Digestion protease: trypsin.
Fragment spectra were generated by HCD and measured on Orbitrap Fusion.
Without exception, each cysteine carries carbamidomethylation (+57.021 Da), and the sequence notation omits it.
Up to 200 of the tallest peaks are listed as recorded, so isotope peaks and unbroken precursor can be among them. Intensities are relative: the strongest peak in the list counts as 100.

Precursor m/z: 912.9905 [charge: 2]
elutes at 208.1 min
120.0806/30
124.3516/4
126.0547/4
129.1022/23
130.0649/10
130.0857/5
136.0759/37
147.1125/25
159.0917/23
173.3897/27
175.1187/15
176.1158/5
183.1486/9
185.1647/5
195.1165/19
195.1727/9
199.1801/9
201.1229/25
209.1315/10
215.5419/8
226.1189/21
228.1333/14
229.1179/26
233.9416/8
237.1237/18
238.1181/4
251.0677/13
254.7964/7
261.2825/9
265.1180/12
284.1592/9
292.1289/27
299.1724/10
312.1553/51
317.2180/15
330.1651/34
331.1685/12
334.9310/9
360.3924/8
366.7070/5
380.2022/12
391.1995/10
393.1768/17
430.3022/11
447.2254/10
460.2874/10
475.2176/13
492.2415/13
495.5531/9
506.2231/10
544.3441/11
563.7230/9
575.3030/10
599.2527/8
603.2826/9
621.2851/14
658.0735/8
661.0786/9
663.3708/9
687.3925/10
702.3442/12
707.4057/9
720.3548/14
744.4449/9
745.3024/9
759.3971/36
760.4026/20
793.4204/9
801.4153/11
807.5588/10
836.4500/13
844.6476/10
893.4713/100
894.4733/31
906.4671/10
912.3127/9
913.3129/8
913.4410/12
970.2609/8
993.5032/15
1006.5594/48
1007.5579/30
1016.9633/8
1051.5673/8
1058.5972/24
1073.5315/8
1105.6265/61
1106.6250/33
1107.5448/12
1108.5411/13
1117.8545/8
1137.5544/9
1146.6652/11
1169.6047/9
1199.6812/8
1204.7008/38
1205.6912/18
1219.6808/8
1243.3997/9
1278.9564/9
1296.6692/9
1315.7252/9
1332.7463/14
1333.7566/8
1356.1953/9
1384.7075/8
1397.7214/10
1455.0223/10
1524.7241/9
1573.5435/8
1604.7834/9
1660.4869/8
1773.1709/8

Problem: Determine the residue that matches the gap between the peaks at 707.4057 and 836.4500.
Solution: The spacing comes out at 129.0443. That corresponds to glutamate (E), residue mass 129.0426.

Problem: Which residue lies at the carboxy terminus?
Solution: Lysine, i.e. K.

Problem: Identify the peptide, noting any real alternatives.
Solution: DLTYQVVLGEYNLAVK (prob. 99%)

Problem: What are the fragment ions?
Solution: 129.1022 [y_1-H2O] | 130.0857 [y_1-NH3] | 136.0759 [Imm-Y] | 147.1125 [y_1] | 201.1229 [a_2] | 228.1333 [QV internal] | 229.1179 [b_2] | 237.1237 [TY-CO internal] | 265.1180 [TY internal] | 292.1289 [YQ internal] | 299.1724 [NLA internal] | 312.1553 [b_3-H2O] | 317.2180 [y_3] | 330.1651 [b_3] | 331.1685 [b_3+i] | 391.1995 [YQV internal] | 393.1768 [TYQ internal] | 430.3022 [y_4] | 475.2176 [b_4-H2O] | 492.2415 [TYQV internal] | 544.3441 [y_5] | 621.2851 [b_5] | 702.3442 [b_6-H2O] | 707.4057 [y_6] | 720.3548 [b_6] | 801.4153 [b_7-H2O] | 836.4500 [y_7] | 893.4713 [y_8] | 894.4733 [y_8+i] | 1006.5594 [y_9] | 1007.5579 [y_9+i] | 1105.6265 [y_10] | 1106.6250 [y_10+i] | 1204.7008 [y_11] | 1315.7252 [y_12-NH3] | 1332.7463 [y_12] | 1333.7566 [y_12+i]

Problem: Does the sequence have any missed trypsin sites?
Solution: Zero missed sites.